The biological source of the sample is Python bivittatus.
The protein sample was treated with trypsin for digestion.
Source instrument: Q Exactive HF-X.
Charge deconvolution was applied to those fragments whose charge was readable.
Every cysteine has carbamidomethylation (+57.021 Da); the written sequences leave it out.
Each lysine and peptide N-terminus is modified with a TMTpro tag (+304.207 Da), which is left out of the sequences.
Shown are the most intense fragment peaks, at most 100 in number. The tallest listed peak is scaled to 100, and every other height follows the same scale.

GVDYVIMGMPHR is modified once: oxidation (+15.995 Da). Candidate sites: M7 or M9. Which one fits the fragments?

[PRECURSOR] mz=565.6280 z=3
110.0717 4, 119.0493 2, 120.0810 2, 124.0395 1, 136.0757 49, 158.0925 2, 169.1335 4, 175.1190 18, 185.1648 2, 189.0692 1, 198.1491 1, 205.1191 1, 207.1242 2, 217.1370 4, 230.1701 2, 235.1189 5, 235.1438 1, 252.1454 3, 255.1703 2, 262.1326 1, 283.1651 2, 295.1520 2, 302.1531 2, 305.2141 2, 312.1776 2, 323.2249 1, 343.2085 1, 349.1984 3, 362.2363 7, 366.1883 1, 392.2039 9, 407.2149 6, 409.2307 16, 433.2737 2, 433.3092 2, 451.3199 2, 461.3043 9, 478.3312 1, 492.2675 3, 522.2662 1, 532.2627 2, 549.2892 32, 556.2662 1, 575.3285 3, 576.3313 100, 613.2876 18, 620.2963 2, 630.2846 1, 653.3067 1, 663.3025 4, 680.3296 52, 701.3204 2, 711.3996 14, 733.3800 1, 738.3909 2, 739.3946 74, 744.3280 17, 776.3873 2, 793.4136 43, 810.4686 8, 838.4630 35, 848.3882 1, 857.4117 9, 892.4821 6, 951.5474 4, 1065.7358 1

GVDYVIMGM(+15.99)PHR, modified at M9. Judged by y4+ at 556.2662 and y5+ at 613.2876, the fit is to M9 and not to M7.

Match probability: 99%
Matched peaks:
175.1190  y1+ +R
312.1776  y2+ +H
409.2307  y3+ +P
205.1191  y3++
556.2662  y4+ +M(+15.99)
613.2876  y5+ +G
744.3280  y6+ +M
857.4117  y7+ +I
362.2363  b1+ +G
461.3043  b2+ +V
576.3313  b3+ +D
739.3946  b4+ +Y
838.4630  b5+ +V
951.5474  b6+ +I
158.0925  y1-NH3+
295.1520  y2-NH3+
392.2039  y3-NH3+
492.2675  y4-CH4SO+
549.2892  y5-CH4SO+
680.3296  y6-CH4SO+
793.4136  y7-CH4SO+
892.4821  y8-CH4SO+
433.3092  a2+
711.3996  a4+
810.4686  a5+
189.0692  int(MG)
207.1242  int(PH-CO)
235.1189  int(PH)
302.1531  int(IMG)
110.0717  imm. H
136.0757  imm. Y
305.2141  cleaved tag